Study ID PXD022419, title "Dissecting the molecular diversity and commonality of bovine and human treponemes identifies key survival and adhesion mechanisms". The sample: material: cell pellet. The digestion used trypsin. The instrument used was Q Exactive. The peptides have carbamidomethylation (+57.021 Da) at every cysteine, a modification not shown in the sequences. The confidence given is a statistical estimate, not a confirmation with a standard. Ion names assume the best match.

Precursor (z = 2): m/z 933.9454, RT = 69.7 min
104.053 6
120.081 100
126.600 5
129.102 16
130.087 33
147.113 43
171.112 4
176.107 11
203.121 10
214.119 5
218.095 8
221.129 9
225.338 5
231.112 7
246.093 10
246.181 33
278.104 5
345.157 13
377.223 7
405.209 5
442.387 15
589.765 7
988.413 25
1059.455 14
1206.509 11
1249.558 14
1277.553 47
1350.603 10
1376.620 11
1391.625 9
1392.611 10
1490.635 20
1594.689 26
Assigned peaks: 104.053 (imm(M)), 120.081 (imm(F)), 129.102 (y1-H2O), 130.087 (y1-NH3), 147.113 (y1), 171.112 (internal AV), 214.119 (internal VN), 218.095 (internal NM-CO), 221.129 (a2), 231.112 (b2-H2O), 246.093 (internal NM), 246.181 (y2), 345.157 (b3-H2O), 377.223 (y3), 988.413 (b8), 1059.455 (b9), 1206.509 (b10), 1249.558 (a11), 1277.553 (b11), 1376.620 (b12), 1391.625 (y12)
Sequences that fit: {"FTNLNNFDAFAVNMVK plus a sodium ion in place of a proton (+21.982 Da), site not determined": 0.90}
Neutral mass: 1865.876 Da